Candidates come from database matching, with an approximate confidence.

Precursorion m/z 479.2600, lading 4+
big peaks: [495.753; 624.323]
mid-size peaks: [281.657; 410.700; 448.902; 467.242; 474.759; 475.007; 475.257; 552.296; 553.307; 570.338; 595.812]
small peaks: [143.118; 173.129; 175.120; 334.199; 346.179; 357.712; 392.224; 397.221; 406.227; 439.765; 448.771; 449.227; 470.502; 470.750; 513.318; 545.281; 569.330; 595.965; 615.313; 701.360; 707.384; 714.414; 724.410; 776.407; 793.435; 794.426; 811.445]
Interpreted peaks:
y1	175.120
y5^2	281.657
y6^2	346.179
y7^2	410.700
y8^2	467.242
y9^2	495.753
y10^2	552.296
y11^2	595.812
y12^2	624.323
y13^3	448.902
y14^2	701.360
b4	513.318
b5	570.338
b6^2	334.199
b7	724.410
b8	811.445
b8^2	406.227
y5-17	545.281
y12-18^2	615.313
b5-17	553.307
b7-17	707.384
b8-18	793.435
b8-18^2	397.221
prec-18^4	474.759
prec-17^4	475.007
prec-17^4+i	475.257
Best candidate: KRVEGPGSLGLEESGSRR (prob. 0.99)
Monoisotopic mass: 1913.0079 Da
Precursor neutral mass: 1913.011 Da

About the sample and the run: This one is from Homo sapiens. Proteins were proteolysed with trypsin. Acquired with HCD fragmentation.